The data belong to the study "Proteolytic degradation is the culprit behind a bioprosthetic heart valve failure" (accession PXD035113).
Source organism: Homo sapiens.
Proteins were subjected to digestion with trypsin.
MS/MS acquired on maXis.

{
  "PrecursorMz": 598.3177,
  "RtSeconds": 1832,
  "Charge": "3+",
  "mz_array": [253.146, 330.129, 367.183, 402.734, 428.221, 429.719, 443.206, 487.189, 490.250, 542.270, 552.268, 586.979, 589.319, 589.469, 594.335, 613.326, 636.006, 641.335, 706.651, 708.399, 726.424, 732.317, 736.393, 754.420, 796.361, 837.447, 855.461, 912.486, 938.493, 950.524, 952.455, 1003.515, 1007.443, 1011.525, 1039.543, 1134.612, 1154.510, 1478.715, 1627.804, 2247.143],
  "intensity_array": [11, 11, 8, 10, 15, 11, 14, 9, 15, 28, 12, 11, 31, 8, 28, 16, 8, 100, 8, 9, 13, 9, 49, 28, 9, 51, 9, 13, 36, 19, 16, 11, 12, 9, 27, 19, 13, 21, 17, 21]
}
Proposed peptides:
* (+57.02)-NRDVVLTTTFVDDIK	55%
* NRD(+57.02)VVLTTTFVDDIK	10%
* another sequence or form	35%
Precursor neutral mass: 1791.931 Da
Ion assignments (top candidate):
330.129	int. VDD
443.206	b3
490.250	y4
542.270	b4
589.319	y5
641.335	b5
726.424	a6
736.393	y6
754.420	b6
837.447	y7
855.461	b7
938.493	y8
1039.543	y9
1134.612	y10-18